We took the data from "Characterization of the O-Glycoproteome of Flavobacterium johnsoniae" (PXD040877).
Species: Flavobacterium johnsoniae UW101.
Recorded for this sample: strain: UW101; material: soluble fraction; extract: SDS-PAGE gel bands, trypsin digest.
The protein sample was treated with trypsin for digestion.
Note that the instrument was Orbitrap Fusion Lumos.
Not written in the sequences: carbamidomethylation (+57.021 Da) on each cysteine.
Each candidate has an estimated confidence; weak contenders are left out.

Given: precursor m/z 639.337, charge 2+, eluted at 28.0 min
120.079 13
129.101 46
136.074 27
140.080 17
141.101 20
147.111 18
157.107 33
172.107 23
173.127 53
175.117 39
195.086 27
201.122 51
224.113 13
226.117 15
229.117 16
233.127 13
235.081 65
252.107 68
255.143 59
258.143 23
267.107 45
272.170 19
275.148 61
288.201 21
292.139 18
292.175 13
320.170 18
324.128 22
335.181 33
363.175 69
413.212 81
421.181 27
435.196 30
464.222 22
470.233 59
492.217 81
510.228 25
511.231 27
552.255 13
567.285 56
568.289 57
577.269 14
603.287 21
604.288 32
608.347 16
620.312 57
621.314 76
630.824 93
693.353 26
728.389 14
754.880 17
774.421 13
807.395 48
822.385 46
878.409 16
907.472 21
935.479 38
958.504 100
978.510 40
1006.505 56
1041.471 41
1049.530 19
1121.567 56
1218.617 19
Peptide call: RYPSFGNLAPR
Match probability: 99%
Lower-ranked matches: none found
Monoisotopic mass: 1276.6677 Da
Matched intensity: 27%
Cleavages seen: 6 of 10
Protein: succinate dehydrogenase (Fjoh_3325, A5FEM1)
Organism: Flavobacterium johnsoniae
Measured neutral mass: 1276.659 Da
Matched peaks:
958.50 → y9
630.82 → parent-NH3++
255.14 → y2-NH3
1121.57 → y10
1006.51 → b9
822.39 → b7
978.51 → a9
175.12 → y1
157.11 → y1-H2O
136.07 → imm(Y)
272.17 → y2
320.17 → b2
774.42 → y7
120.08 → imm(F)
292.18 → a2